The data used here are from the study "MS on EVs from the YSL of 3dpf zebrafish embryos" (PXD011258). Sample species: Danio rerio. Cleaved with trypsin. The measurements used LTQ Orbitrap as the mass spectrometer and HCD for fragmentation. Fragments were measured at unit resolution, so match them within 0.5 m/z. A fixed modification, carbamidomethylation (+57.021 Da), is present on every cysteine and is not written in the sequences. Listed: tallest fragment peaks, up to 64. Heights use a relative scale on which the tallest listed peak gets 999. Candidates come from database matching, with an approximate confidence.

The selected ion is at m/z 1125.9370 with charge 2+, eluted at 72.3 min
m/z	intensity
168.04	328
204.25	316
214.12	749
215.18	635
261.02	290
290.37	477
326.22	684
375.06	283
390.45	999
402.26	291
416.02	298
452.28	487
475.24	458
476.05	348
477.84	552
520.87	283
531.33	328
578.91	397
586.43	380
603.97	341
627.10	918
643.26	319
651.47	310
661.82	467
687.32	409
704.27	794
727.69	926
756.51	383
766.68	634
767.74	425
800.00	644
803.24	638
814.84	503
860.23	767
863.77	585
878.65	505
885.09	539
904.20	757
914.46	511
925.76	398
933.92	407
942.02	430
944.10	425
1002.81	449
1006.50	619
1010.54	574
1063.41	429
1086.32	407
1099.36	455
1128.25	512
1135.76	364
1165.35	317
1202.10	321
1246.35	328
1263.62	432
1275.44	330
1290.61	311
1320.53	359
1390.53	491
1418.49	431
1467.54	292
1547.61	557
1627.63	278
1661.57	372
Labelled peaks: b3 = 390.45, b6 = 704.27, y12 = 1547.61, y7 = 914.46, y2 = 290.37, y11 = 1418.49, b6-NH3 = 687.32, y13 = 1661.57, b2 = 261.02
Possible peptides:
* M[Oxidation]IEISNECMNVCEM[Oxidation]GMDR, probability 70%
* M[Oxidation]IEISNECMNVCEMGM[Oxidation]DR, probability 15%
The site of the modification is ambiguous.
Protein's organism: Danio rerio